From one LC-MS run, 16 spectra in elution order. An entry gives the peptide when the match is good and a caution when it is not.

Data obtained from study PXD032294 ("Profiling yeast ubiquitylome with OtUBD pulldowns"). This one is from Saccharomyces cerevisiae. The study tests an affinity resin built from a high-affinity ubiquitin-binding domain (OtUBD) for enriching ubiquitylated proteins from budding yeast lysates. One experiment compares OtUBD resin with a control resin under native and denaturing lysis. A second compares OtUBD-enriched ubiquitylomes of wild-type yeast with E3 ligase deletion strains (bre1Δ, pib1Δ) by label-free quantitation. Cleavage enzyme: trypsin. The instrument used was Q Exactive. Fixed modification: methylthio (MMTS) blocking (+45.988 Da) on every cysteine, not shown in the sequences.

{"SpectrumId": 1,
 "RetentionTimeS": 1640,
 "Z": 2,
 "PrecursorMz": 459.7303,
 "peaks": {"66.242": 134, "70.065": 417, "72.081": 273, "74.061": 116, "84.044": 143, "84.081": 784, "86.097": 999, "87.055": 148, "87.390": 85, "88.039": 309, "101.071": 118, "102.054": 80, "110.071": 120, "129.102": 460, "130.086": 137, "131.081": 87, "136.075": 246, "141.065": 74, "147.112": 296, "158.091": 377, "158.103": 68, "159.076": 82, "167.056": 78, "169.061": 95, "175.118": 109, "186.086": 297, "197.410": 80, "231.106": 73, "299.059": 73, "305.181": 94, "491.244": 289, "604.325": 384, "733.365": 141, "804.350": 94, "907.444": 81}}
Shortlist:
- NAELGEGTK	0.95
Theoretical neutral mass: 917.4454 Da | Bonds covered: 5 of 8 | Taxon: Saccharomyces cerevisiae | Neutral mass: 917.446 Da | Residues the ladder does not order: N1-A2, G5-E6, G7-T8
Ion assignments:
74.06 → imm T
84.04 → imm E-H2O
84.08 → imm K-NH3
86.10 → imm L/I
87.06 → a1
102.05 → imm E
129.10 → y1-H2O
130.09 → y1-NH3
131.08 → GT-CO internal
141.07 → GT-H2O internal
147.11 → y1
158.09 → a2
159.08 → GT internal
169.06 → b2-NH3
186.09 → b2
305.18 → y3
491.24 → y5
604.33 → y6
733.37 → y7

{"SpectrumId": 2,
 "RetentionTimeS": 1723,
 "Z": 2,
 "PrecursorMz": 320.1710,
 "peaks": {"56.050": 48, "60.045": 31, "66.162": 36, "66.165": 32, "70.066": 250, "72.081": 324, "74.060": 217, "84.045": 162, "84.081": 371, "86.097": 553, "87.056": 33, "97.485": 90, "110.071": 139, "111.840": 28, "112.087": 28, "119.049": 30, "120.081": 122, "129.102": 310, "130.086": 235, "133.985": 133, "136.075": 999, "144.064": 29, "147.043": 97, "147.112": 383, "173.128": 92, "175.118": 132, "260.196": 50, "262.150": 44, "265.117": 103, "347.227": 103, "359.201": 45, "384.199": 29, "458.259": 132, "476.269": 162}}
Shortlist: no confident match
Neutral mass: 638.327 Da

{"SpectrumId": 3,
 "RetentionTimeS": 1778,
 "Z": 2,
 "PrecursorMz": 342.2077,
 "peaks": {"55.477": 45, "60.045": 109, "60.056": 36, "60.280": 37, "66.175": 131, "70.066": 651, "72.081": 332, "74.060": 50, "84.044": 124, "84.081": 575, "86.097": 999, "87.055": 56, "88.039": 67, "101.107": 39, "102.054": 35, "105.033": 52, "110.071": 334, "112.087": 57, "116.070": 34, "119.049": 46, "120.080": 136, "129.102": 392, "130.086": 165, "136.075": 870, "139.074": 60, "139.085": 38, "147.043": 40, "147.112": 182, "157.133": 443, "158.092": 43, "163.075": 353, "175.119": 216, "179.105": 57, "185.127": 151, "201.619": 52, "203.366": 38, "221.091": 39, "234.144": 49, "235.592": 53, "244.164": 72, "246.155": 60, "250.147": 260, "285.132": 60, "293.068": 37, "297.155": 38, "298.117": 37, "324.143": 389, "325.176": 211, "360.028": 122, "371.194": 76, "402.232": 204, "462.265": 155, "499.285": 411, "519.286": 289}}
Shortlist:
- LAPPASK	0.35
- something unlisted	0.65
Neutral mass: 682.401 Da
Ion assignments:
60.05 → imm S
70.07 → imm P
84.08 → imm K-NH3
86.10 → imm L/I
101.11 → imm K
129.10 → y1-H2O
130.09 → y1-NH3
147.11 → y1
157.13 → a2
185.13 → b2
201.62 → y4^2
234.14 → y2
250.15 → y5^2
402.23 → y4
499.29 → y5
519.29 → b6-H2O

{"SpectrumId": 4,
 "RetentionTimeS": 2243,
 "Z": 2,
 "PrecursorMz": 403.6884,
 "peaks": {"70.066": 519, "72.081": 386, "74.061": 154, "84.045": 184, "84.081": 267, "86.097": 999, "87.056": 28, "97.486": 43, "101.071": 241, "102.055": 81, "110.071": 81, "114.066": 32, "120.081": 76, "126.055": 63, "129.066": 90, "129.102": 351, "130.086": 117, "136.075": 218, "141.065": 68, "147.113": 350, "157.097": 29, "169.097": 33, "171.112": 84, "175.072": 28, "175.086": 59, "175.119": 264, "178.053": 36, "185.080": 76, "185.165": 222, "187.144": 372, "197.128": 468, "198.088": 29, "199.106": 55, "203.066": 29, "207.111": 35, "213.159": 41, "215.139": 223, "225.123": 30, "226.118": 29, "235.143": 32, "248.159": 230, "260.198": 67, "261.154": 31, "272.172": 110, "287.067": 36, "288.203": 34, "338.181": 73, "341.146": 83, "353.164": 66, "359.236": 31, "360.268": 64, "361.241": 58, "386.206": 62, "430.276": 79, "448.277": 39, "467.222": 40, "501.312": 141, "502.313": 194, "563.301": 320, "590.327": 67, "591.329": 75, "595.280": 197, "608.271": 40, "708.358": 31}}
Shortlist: unassigned
Neutral mass: 805.362 Da

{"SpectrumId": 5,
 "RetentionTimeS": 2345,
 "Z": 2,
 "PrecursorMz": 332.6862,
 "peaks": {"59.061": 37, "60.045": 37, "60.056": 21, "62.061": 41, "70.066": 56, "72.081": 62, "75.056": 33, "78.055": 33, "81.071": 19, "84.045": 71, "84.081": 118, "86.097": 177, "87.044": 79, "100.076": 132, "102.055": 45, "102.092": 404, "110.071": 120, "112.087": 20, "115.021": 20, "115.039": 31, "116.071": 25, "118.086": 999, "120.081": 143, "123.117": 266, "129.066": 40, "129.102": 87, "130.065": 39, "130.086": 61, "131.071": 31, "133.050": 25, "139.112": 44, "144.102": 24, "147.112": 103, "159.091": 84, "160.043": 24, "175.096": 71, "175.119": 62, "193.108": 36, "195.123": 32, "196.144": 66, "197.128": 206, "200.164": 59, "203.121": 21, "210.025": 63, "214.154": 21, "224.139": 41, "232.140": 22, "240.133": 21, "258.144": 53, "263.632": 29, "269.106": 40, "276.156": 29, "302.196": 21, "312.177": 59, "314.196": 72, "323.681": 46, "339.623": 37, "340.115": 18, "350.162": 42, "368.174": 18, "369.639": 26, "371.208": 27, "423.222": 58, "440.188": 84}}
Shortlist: unassigned
Neutral mass: 663.358 Da

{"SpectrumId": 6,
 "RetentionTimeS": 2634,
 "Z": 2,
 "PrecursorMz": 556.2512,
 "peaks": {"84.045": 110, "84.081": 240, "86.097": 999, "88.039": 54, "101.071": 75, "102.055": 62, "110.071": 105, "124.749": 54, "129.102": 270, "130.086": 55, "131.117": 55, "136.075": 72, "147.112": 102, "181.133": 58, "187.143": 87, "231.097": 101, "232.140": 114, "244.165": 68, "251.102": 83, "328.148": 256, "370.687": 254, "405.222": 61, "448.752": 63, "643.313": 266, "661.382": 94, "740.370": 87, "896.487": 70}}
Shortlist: no confident match
Neutral mass: 1110.488 Da

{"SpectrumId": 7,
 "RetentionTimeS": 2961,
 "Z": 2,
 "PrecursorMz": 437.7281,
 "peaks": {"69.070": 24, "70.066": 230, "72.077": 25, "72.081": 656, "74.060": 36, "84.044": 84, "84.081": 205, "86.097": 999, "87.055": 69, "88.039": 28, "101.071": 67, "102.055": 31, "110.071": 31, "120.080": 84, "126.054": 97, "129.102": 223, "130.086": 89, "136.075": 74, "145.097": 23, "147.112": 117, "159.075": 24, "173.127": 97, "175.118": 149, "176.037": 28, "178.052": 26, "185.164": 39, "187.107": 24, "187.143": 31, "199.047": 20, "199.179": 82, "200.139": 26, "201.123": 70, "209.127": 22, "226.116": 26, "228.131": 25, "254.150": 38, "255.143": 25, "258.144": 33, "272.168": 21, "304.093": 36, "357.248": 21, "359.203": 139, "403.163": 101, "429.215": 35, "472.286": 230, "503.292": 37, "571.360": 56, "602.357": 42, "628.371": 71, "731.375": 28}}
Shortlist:
- SLSDDLPK	0.40
- something unlisted	0.60
Neutral mass: 873.442 Da
Ion assignments:
70.07 → imm P
84.08 → imm K-NH3
86.10 → imm L/I
88.04 → imm D
129.10 → y1-H2O
130.09 → y1-NH3
147.11 → y1
173.13 → a2
201.12 → b2
228.13 → y4-NH3^2
357.25 → y3
429.22 → parent-NH3^2
472.29 → y4

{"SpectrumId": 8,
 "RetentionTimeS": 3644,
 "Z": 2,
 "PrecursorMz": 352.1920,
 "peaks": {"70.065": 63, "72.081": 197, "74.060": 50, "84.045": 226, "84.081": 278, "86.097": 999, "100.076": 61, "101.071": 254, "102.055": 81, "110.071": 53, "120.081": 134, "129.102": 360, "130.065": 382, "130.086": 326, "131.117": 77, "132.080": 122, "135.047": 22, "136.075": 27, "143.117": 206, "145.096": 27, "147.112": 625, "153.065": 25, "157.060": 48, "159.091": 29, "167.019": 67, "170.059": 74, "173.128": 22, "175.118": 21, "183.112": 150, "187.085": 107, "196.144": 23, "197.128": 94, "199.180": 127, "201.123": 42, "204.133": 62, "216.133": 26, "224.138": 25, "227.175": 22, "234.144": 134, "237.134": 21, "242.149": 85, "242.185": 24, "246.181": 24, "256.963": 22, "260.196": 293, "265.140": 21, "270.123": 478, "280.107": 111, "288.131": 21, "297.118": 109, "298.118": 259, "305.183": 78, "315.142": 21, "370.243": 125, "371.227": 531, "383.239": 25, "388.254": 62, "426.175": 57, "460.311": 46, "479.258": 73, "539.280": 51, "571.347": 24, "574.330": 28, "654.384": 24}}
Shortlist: no reliable match
Neutral mass: 702.369 Da

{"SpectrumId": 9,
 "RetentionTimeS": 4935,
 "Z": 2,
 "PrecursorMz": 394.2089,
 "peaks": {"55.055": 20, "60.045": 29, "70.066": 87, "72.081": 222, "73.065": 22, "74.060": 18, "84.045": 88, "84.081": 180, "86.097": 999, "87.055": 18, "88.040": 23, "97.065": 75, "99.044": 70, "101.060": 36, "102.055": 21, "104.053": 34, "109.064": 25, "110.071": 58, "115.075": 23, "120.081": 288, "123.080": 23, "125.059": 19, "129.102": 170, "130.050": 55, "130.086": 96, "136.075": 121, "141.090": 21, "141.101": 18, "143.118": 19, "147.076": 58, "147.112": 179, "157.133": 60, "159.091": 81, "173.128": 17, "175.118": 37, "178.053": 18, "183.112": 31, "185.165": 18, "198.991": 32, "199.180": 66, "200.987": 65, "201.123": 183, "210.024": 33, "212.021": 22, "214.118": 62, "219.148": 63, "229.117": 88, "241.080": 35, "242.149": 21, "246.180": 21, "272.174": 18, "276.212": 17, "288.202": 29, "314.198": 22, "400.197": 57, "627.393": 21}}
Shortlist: no peptide assigned
Neutral mass: 786.403 Da

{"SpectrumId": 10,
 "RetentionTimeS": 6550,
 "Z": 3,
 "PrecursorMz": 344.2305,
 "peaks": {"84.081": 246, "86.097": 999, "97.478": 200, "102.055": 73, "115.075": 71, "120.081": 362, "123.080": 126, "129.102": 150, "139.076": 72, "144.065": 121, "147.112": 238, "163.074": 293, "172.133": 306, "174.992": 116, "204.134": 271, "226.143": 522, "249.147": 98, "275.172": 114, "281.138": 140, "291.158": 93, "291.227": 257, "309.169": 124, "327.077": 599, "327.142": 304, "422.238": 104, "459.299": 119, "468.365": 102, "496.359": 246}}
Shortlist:
- LLRLIGAFK	0.80
- something unlisted	0.20
Neutral mass: 1029.670 Da
Ion assignments:
84.08 → imm K-NH3
86.10 → imm L/I
120.08 → imm F
129.10 → y1-H2O
147.11 → y1
422.24 → y4
459.30 → y8^2
468.37 → a4
496.36 → b4

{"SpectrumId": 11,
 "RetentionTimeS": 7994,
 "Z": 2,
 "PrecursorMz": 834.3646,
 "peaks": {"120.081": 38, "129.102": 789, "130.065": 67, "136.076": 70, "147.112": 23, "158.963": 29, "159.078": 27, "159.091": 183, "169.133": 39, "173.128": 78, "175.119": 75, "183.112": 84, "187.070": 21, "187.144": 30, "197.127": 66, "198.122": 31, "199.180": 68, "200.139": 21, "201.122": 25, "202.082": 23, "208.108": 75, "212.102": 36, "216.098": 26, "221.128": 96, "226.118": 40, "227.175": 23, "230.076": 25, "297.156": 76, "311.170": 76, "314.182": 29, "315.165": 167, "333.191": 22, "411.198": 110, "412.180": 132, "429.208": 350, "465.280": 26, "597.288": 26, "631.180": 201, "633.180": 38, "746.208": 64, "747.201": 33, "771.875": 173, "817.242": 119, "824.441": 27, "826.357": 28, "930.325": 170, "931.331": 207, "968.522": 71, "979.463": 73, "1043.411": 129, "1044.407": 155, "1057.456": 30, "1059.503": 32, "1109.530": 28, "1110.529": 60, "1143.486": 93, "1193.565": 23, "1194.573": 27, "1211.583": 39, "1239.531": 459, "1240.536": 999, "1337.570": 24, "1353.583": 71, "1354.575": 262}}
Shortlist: unassigned
Neutral mass: 1666.715 Da

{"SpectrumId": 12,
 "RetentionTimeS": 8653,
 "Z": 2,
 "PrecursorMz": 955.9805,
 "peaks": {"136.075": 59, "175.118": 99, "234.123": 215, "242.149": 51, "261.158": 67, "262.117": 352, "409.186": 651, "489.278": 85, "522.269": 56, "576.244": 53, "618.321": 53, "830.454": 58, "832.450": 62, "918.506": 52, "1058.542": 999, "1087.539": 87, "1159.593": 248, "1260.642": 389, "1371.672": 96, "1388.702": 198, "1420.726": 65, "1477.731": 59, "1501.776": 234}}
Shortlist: no peptide assigned
Neutral mass: 1909.946 Da

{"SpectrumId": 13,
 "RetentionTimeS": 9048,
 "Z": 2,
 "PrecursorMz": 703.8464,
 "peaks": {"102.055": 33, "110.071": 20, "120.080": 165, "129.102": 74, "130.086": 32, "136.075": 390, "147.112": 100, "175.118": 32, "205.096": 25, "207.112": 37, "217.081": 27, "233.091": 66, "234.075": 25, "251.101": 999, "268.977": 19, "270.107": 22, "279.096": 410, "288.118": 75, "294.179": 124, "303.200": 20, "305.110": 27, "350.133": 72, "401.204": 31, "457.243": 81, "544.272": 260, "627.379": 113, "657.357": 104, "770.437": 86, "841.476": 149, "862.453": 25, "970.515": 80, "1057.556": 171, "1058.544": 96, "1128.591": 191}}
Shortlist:
- YDAEFYEKTIK	0.45
- something unlisted	0.55
Neutral mass: 1405.678 Da
Ion assignments:
102.06 → imm E
120.08 → imm F
129.10 → y1-H2O
130.09 → y1-NH3
136.08 → imm Y
147.11 → y1
251.10 → a2
279.10 → b2
350.13 → b3
1057.56 → y8
1128.59 → y9

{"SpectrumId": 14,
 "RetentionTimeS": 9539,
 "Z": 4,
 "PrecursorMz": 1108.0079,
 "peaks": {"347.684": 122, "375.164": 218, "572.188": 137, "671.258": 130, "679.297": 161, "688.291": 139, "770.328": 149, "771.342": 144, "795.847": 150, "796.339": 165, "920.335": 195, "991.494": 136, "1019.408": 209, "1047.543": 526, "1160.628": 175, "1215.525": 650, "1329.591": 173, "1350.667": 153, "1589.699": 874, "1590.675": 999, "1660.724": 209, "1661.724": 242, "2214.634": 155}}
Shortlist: unidentified
Neutral mass: 4428.002 Da

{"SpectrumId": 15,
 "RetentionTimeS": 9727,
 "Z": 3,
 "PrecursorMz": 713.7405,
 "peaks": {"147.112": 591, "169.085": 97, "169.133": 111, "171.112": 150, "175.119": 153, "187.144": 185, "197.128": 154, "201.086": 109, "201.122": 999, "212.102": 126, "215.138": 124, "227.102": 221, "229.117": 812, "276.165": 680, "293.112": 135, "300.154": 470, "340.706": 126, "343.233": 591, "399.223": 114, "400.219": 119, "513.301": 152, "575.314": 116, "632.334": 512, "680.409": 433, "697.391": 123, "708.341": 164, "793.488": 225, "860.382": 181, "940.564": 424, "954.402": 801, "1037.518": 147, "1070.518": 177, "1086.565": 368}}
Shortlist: unidentified
Neutral mass: 2138.200 Da

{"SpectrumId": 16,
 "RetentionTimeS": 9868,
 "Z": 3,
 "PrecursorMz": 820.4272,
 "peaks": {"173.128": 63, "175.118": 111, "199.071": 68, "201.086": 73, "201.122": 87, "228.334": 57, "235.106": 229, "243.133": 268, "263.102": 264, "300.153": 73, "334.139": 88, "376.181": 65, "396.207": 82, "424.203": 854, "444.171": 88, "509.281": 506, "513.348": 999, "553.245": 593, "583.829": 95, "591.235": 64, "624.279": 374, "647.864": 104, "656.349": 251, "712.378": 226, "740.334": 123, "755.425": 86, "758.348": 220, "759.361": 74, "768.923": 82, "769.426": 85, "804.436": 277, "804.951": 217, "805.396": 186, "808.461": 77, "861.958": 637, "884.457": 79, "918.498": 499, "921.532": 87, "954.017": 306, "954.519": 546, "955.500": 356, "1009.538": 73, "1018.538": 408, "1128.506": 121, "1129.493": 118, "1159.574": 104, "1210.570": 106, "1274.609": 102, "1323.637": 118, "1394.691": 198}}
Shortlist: no peptide assigned
Neutral mass: 2458.260 Da